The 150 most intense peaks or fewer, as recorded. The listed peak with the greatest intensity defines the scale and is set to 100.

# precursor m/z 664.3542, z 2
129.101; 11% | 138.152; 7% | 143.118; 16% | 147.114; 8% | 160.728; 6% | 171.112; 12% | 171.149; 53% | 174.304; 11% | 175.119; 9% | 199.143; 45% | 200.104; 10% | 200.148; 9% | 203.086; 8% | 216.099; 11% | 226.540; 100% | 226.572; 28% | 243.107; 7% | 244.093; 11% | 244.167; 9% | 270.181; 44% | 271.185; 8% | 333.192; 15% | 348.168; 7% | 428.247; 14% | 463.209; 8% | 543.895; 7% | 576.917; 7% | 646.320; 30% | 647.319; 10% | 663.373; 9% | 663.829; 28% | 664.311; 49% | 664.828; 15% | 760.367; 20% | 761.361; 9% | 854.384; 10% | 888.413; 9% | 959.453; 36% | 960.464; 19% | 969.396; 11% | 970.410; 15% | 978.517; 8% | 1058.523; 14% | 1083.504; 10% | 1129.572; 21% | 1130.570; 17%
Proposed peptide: VVAVAQNPTDWK
Confidence: 99%
Other contenders: none close
Mods: none
Theoretical neutral mass: 1326.6932 Da
Mass error: +0.5 ppm
Matched intensity: 50%
Bond coverage: 8 of 11
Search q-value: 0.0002
Precursor neutral mass: 1326.694 Da
Stretches of unproven order: P8-D10
Fragment annotation: 129.101 is y1-18, 143.118 is internal VA-28, 147.114 is y1, 171.112 is internal VA, 171.149 is a2, 199.143 is b2, 200.104 is internal AQ, 200.148 is b2 M+1, 243.107 is internal QN, 270.181 is b3, 271.185 is b3 M+1, 333.192 is y2, 646.320 is y5, 647.319 is y5 M+1, 760.367 is y6, 888.413 is y7, 959.453 is y8, 960.464 is y8 M+1, 1058.523 is y9, 1129.572 is y10, 1130.570 is y10 M+1

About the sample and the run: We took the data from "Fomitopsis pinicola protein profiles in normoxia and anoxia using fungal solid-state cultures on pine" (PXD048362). The sample comes from Fomitopsis pinicola. Cleaved with trypsin. MS/MS acquired on Orbitrap Exploris 480.